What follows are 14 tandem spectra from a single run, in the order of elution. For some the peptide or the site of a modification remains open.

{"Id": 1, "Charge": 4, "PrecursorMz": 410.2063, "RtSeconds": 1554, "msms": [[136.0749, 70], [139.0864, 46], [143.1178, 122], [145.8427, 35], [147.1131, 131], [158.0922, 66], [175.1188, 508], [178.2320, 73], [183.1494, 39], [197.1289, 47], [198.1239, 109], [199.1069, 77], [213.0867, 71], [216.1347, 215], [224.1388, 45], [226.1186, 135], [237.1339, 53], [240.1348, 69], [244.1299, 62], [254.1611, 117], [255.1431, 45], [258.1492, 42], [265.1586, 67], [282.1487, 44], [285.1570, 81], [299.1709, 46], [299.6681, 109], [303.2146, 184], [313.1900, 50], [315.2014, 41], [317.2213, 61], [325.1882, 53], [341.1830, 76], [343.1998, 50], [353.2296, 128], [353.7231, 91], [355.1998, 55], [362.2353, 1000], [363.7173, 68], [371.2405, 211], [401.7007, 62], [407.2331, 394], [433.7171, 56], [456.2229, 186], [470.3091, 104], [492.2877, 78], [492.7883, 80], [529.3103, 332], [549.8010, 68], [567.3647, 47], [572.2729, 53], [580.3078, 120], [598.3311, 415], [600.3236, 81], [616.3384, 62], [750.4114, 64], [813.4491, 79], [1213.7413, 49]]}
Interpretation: unknown
Precursor neutral mass: 1636.796 Da

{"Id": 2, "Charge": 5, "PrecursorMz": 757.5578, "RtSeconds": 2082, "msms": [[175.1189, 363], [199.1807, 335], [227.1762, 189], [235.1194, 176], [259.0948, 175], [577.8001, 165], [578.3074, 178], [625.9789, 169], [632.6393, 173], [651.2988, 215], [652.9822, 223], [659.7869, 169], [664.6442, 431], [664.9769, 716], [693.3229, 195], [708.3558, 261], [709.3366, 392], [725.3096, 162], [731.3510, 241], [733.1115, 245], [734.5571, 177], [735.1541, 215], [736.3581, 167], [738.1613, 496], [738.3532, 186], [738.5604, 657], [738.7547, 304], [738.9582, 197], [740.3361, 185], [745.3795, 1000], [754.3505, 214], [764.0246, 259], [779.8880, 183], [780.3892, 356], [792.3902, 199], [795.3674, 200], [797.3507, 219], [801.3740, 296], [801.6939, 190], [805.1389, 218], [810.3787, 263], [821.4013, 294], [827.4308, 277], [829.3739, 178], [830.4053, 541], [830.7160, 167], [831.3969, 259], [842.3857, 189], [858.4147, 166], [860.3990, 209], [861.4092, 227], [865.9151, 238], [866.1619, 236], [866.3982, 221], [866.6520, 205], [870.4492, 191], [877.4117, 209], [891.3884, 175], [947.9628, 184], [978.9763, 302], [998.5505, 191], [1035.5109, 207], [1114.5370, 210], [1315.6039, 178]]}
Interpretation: LLKEEEQKQAAQATGS(ph)PHTS(ph)PTHGGGRPMPMPVR - 65% / LLKEEEQKQAAQAT(ph)GSPHTS(ph)PTHGGGRPMPMPVR - 10%
Too few site-determining ions to place the modification firmly.
Precursor neutral mass: 3782.753 Da
Interpreted peaks (best match): 175.1189 (y1) | 827.4308 (y7) | 577.8001 (y11++) | 745.3795 (y14++) | 664.6442 (y18+++) | 227.1762 (b2) | 870.4492 (b7) | 998.5505 (b8) | 1315.6039 (b23++) | 779.8880 (y15-H3PO4++) | 830.4053 (y16-H3PO4++) | 199.1807 (a2) | 664.9769 (y18+++ 13C)

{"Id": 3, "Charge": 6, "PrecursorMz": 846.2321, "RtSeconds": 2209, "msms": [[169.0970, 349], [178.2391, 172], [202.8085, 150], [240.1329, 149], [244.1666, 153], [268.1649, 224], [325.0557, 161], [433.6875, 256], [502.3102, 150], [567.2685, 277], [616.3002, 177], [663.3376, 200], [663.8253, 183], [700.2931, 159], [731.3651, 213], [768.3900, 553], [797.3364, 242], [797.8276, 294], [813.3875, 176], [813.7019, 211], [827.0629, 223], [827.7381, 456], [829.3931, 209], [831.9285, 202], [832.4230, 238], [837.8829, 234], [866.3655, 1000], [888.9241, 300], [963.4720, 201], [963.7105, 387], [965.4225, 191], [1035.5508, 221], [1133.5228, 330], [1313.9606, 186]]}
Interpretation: unknown
Precursor neutral mass: 5071.349 Da

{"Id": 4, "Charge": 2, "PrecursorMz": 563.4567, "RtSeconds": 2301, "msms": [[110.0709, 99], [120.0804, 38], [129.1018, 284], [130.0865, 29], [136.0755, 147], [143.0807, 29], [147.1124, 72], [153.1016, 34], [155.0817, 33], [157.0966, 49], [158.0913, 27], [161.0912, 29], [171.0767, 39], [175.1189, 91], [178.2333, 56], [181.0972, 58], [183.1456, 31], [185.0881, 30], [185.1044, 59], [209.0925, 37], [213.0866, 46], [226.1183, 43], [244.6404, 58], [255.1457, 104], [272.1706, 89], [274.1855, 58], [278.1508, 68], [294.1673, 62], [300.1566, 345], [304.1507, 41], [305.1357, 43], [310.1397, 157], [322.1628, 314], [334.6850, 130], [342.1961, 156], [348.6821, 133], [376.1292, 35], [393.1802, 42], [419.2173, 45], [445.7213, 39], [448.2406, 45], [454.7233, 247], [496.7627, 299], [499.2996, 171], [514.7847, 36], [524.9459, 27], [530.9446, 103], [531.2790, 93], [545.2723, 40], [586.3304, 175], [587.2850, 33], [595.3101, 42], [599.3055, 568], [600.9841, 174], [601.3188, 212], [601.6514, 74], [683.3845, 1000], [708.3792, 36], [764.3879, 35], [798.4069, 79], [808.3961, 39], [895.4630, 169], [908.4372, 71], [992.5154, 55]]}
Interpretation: none found
Precursor neutral mass: 1124.899 Da

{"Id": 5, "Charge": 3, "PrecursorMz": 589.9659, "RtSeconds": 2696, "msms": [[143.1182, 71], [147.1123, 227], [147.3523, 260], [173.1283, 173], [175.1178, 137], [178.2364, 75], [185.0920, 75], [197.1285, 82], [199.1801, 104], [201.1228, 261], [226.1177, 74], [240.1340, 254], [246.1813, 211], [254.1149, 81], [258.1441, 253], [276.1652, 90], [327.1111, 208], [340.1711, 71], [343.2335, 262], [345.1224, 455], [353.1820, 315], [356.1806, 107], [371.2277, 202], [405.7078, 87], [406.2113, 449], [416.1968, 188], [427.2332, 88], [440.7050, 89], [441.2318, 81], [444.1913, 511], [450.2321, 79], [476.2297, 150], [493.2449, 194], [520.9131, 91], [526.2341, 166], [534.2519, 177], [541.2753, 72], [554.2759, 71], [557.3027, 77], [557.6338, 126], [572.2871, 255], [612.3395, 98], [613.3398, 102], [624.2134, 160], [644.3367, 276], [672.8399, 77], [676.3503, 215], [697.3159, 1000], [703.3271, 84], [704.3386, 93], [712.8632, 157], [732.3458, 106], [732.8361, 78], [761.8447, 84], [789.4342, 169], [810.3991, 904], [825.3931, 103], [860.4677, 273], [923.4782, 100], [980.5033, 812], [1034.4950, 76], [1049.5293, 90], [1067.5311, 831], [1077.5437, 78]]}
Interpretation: RNS(ph)ADKGVALSLDDVK - 90%
PTMs: phosphorylation on S3
Calculated mass: 1766.8564 Da
Bond coverage: 8 of 15
Precursor neutral mass: 1766.876 Da
Interpreted peaks: 147.1123 (y1) | 246.1813 (y2) | 476.2297 (y4) | 676.3503 (y6) | 789.4342 (y7) | 860.4677 (y8) | 624.2134 (b5) | 704.3386 (b13++) | 761.8447 (b14++) | 572.2871 (y5-NH3) | 340.1711 (b3-H3PO4) | 526.2341 (b5-H3PO4) | 356.1806 (b7-H3PO4++) | 441.2318 (b9-H3PO4++) | 712.8632 (b14-H3PO4++) | 557.3027 (p-H3PO4+++) | 557.6338 (p-H3PO4+++ 13C)
Likely co-fragmented peptide: ISGLIYEETR, charge 2, m/z 590.82; its peaks: 175.1178 (y1) | 201.1228 (b2) | 258.1441 (b3) | 276.1652 (y2) | 371.2277 (b4) | 534.2519 (y4) | 697.3159 (y5) | 810.3991 (y6) | 923.4782 (y7) | 980.5033 (y8) | 1067.5311 (y9)

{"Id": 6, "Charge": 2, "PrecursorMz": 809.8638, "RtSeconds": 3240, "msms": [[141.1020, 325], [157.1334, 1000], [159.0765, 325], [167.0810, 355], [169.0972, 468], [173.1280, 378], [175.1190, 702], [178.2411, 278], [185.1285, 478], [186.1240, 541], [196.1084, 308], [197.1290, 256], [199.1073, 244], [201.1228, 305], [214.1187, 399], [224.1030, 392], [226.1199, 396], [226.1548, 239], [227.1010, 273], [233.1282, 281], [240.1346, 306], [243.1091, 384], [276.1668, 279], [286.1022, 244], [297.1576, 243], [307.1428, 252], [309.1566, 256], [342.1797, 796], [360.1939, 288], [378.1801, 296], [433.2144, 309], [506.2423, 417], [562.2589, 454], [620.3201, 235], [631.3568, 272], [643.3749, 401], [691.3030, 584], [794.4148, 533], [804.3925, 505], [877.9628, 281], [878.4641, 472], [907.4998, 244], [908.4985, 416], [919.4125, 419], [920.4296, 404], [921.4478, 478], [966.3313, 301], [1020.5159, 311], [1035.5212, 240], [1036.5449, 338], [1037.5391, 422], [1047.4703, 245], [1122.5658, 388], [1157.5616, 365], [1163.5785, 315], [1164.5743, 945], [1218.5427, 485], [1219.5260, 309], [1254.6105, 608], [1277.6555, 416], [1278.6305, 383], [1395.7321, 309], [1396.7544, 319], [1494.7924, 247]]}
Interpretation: unknown
Precursor neutral mass: 1617.713 Da

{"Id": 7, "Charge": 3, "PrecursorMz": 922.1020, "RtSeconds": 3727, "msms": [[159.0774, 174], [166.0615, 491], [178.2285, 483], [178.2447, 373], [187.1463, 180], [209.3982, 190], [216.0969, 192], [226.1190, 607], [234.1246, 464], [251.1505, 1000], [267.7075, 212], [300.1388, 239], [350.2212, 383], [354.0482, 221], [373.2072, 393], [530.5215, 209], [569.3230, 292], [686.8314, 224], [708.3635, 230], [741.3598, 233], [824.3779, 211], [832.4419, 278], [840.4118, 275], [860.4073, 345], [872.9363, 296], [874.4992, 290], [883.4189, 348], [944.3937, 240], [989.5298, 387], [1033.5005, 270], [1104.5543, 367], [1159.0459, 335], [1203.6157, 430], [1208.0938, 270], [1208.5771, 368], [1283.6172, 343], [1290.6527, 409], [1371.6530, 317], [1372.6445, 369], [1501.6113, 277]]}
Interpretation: no confident match
Precursor neutral mass: 2763.284 Da

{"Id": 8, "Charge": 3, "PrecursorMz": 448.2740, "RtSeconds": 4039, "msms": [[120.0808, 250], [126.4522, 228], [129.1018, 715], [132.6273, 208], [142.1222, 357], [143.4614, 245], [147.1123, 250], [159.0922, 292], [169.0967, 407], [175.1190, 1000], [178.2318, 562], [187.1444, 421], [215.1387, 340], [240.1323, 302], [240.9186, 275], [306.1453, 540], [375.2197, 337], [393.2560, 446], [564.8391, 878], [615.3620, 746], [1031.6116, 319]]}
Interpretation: LTTLELLEVRR - 85%
PTMs: none
Calculated mass: 1341.7980 Da
Bond coverage: 4 of 10
Precursor neutral mass: 1341.800 Da
Interpreted peaks: 175.1190 (y1) | 393.2560 (y6++) | 564.8391 (y9++) | 615.3620 (y10++) | 215.1387 (b2) | 187.1444 (a2)

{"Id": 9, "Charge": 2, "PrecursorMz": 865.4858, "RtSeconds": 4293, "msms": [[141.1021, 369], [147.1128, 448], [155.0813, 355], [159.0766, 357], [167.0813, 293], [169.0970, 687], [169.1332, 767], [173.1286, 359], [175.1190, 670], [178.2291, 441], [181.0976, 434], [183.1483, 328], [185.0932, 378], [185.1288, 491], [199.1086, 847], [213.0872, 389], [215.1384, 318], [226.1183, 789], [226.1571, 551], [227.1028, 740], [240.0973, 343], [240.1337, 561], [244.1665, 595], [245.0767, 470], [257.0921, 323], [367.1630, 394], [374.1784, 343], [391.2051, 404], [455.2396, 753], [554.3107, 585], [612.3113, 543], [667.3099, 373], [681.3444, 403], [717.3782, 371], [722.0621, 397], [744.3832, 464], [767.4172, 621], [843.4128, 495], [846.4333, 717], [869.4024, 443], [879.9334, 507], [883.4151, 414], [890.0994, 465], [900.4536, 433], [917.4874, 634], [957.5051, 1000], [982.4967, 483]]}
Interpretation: unassigned
Precursor neutral mass: 1728.957 Da

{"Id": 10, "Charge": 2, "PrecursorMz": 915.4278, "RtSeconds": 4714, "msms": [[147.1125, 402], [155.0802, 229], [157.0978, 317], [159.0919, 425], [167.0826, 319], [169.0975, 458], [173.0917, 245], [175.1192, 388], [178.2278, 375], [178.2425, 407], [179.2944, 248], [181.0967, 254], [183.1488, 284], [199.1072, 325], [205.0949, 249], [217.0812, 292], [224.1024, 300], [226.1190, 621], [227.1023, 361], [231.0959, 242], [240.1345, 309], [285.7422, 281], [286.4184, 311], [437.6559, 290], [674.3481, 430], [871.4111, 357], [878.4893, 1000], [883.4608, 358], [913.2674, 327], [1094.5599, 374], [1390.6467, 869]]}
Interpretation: unidentified
Precursor neutral mass: 1828.841 Da

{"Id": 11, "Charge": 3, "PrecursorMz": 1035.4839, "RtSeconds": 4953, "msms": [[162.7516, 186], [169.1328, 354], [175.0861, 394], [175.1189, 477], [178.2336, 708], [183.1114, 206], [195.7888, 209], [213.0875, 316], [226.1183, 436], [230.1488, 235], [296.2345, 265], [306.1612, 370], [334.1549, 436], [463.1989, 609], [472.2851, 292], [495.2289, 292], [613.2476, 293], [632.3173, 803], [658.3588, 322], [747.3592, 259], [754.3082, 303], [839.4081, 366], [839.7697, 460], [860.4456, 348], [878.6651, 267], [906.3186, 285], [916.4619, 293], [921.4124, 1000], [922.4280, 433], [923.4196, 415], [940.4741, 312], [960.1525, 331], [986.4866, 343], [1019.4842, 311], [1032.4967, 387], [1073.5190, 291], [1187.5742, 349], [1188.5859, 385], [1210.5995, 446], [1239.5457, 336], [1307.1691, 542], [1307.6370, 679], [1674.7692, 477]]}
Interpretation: no confident match
Precursor neutral mass: 3103.430 Da

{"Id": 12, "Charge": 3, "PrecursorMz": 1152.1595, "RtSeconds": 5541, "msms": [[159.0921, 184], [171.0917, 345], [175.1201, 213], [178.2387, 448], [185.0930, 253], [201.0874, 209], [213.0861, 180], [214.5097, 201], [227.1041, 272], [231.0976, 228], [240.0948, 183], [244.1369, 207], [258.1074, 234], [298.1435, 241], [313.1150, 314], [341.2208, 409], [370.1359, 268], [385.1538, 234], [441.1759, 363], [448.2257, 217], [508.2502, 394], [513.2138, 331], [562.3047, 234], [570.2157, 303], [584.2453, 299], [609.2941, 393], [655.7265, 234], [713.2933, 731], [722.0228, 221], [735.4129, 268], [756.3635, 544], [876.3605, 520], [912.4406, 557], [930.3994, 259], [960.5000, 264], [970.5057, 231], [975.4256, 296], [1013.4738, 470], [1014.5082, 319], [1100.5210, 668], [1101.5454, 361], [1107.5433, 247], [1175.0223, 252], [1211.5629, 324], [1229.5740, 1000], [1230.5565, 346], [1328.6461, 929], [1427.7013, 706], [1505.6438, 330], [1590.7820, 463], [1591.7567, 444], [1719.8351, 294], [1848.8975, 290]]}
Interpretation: no peptide assigned
Precursor neutral mass: 3453.457 Da

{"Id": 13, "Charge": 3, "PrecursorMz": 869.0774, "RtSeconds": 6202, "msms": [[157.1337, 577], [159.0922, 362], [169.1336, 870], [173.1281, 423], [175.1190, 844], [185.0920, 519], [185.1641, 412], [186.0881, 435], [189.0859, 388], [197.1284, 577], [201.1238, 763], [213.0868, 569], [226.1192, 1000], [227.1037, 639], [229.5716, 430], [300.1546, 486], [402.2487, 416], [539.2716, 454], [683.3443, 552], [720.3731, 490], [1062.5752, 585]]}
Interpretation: none found
Precursor neutral mass: 2604.210 Da

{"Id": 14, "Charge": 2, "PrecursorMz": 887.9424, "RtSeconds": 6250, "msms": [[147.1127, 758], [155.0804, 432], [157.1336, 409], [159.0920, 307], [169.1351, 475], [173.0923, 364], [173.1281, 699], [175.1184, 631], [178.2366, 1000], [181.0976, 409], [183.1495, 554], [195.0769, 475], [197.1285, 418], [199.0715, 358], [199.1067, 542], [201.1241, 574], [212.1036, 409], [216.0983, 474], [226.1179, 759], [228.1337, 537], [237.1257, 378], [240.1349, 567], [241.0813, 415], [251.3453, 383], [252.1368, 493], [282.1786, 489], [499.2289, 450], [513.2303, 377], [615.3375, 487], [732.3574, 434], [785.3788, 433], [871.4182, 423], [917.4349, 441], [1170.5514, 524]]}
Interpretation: no confident match
Precursor neutral mass: 1773.870 Da

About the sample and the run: The analysed material came from Mus musculus. Conditions of this sample: strain: C57; material: sensorimotor cortex homogenate; treatment: monomeric alpha-synuclein (control); time: 3 months post-injection; extract: phosphopeptide enrichment (PolyMAC). Protease for the digest: trypsin. The mass spectrometer used was Orbitrap Fusion Lumos, with HCD as the fragmentation method.